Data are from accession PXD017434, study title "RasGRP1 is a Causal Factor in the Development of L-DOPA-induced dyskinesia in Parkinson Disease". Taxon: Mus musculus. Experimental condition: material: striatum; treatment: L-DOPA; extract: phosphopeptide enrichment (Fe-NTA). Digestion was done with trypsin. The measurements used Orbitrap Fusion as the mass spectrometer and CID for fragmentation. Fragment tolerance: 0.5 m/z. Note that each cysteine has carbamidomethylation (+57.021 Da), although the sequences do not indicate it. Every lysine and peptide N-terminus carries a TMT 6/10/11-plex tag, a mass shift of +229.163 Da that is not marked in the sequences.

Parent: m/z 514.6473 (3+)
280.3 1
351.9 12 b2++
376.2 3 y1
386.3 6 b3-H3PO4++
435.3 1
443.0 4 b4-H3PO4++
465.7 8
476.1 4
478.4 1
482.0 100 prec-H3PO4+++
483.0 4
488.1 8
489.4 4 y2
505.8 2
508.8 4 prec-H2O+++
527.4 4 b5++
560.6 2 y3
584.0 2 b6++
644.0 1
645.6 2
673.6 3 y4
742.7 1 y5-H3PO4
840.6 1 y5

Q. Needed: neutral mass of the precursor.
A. 1540.920 Da = 3 × (m/z − 1.00728).

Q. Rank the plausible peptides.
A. KDS[Phospho]LAIK 99%

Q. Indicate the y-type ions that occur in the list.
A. y1, y2, y3, y4 and y5.

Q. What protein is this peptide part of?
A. Phosphatase and actin regulator 1 (Phactr1, Q2M3X8), residues 421 to 427; number of other genes with the same peptide: 1.

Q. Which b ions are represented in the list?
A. b2, b5 and b6.

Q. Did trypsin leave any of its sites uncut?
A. 1 skipped, after K1.